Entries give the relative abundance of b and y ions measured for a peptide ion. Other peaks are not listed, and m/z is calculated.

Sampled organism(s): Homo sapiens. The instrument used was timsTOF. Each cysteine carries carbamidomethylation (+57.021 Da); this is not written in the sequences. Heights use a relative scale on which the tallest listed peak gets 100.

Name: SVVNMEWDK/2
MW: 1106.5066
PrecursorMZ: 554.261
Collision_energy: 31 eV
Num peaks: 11
262.140 22 y2
286.176 21 b3
400.219 19 b4
448.219 83 y3
531.260 28 b5
577.262 67 y4
660.302 7 b6
708.302 40 y5
822.345 100 y6
921.413 81 y7
1020.482 18 y8

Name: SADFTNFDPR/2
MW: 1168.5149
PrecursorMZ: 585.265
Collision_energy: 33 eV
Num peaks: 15
272.172 100 y2
274.103 27 b3
387.199 4 y3
421.172 10 b4
522.219 4 b5
534.267 22 y4
636.262 4 b6
648.310 48 y5
749.358 75 y6
783.331 2 b7
896.426 37 y7
898.358 4 b8
995.411 7 b9
1011.453 35 y8
1082.490 4 y9

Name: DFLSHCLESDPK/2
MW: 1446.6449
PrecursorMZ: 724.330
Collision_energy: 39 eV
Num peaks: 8
263.103 100 b2
446.225 92 y4
575.267 55 y5
688.351 97 y6
760.308 29 b6
848.382 63 y7
985.441 42 y8
1204.494 70 b10

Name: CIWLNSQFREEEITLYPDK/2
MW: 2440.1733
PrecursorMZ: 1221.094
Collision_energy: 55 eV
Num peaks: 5
359.193 100 y3
460.201 79 b3
522.256 48 y4
573.285 97 b4
687.328 25 b5

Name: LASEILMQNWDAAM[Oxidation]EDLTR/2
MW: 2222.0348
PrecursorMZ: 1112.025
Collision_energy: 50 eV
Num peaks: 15
389.251 90 y3
401.203 53 b4
504.278 14 y4
514.287 65 b5
627.371 91 b6
633.320 43 y5
758.412 84 b7
780.356 32 y6
851.393 100 y7
886.470 44 b8
922.430 60 y8
1037.457 71 y9
1186.593 28 b10
1223.536 33 y10
1337.579 43 y11

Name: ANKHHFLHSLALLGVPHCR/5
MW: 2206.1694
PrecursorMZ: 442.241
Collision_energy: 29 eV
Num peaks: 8
335.150 96 y2
363.179 97 y6^2+
472.209 72 y3
569.261 100 y4
628.836 25 b11^2+
668.330 96 y5
725.351 72 y6
1022.556 59 y9

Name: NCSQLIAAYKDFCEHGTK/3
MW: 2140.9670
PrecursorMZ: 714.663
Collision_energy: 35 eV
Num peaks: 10
275.081 81 b2
642.788 75 y10^2+
678.306 93 y11^2+
713.825 100 y12^2+
716.340 52 b6
770.367 62 y13^2+
878.383 79 y7
934.454 55 y16^2+
1014.469 49 y17^2+
1284.568 60 y10

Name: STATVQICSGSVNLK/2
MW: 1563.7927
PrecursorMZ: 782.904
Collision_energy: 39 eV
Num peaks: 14
260.124 67 b3
260.197 33 y2
361.172 67 b4
374.240 72 y3
460.240 50 b5
560.340 60 y5
588.299 45 b6
701.383 36 b7
704.394 53 y7
864.424 100 y8
977.508 70 y9
1092.499 21 b11
1105.567 36 y10
1204.635 18 y11

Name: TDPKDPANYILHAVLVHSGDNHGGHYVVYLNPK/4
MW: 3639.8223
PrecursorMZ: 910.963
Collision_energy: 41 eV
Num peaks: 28
244.166 58 y2
471.293 47 y4
501.730 39 b9^2+
557.257 50 b5
558.272 75 b10^2+
634.356 17 y5
692.362 71 y12^2+
718.862 42 b13^2+
725.346 78 b7
733.424 74 y6
749.383 82 y13^2+
768.396 40 b14^2+
824.938 38 b15^2+
832.493 14 y7
835.408 49 y15^2+
839.389 44 b8
874.473 46 b16^2+
947.453 59 y17^2+
995.556 32 y8
996.987 100 y18^2+
1002.453 35 b9
1053.529 61 y19^2+
1072.542 74 b20^2+
1103.064 15 y20^2+
1115.537 23 b10
1138.582 90 y21^2+
1207.112 55 y22^2+
1263.654 40 y23^2+

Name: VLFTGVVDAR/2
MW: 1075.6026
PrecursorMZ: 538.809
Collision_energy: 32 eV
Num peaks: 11
246.156 41 y2
360.228 15 b3
361.183 16 y3
460.251 13 y4
461.276 12 b4
559.320 32 y5
616.341 100 y6
617.366 13 b6
717.389 78 y7
864.457 48 y8
977.541 12 y9

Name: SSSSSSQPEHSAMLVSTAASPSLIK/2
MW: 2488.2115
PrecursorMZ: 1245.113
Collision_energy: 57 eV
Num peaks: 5
557.366 53 y5
644.398 65 y6
715.435 21 y7
877.353 100 b9
974.552 38 y10